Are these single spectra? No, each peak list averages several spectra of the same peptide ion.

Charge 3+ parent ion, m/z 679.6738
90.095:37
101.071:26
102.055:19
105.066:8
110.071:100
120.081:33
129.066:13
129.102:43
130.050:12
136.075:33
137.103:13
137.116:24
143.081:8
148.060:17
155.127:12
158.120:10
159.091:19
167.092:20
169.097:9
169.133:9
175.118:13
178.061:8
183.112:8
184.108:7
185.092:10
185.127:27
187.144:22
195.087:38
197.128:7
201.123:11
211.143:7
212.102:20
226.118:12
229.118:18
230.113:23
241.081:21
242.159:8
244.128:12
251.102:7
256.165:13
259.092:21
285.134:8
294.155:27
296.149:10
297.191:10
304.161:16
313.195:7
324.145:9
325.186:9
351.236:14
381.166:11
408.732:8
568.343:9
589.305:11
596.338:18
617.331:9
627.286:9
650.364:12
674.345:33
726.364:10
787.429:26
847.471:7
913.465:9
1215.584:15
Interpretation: GATIVGHWPTAGYHFEASK(+8)
Probability: 0.90
Also possible: none
Bond coverage: 8 of 18; Protein: Flavodoxin 1 (fldA, P61949); Position in protein: 113-131; Species: Escherichia coli; Stretches of unproven order: G1-A2, I4-W8, P9-Y13, F15-E16
Peak labels:
101.071,a(2)
102.055,imm(E)
110.071,imm(H)
120.081,imm(F)
129.066,b(2)
136.075,imm(Y)
137.116,y(1)-H2O
155.127,y(1)
159.091,imm(W)
212.102,b(3)-H2O
230.113,b(3)
242.159,y(2)
294.155,int. VGH
313.195,y(3)
325.186,b(4)-H2O
381.166,int. GHW
589.305,y(5)
627.286,int. PTAGYH
726.364,y(6)
1215.584,y(11)

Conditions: Taxonomy: Escherichia coli. Tandem mass spectra were obtained by HCD.